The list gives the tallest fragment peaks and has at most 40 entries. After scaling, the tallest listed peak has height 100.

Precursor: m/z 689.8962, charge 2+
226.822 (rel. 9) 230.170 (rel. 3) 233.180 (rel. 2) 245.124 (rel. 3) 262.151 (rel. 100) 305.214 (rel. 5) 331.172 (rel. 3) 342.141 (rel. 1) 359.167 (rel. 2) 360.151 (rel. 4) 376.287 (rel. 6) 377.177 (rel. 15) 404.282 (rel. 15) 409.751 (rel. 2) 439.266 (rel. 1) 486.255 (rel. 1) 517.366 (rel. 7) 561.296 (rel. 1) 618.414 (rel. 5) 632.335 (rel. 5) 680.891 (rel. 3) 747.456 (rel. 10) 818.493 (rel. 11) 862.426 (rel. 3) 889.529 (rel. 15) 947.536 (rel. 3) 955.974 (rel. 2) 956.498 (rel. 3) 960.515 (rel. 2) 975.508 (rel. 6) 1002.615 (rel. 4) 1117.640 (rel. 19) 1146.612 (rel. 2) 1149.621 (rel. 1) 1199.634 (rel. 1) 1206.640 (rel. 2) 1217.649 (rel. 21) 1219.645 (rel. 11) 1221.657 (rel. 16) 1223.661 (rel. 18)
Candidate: (+304.21)-VLTEAAIN(+0.98)SR, almost certain, 99%
Mods: a TMTpro tag on the N-terminus and deamidation on N8
Formula: C53[13C]7H104N14[15N]2O20
Share of listed intensity explained: 70%
Backbone bonds with an ion: 8 of 9
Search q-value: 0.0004
Protein match: DNA-directed RNA polymerase subunit beta' (rpoC, Q6MJ10)
Species: Bdellovibrio bacteriovorus
Order not fixed by the main ion series: S9-R10
Fragment assignments:
- 262.151: y2
- 1117.640: b8
- 404.282: b1
- 377.177: y3
- 889.529: b6
- 818.493: b5
- 747.456: b4
- 517.366: b2
- 975.508: y9
- 376.287: a1
- 632.335: y6
- 618.414: b3
- 305.214: cleaved tag
- 1002.615: b7
- 360.151: y3-NH3
- 862.426: y8
- 680.891: precursor-H2O²⁺
- 245.124: y2-NH3
- 359.167: y3-H2O
- 561.296: y5

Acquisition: The enzyme used for digestion was trypsin. Instrument: Orbitrap Fusion Lumos.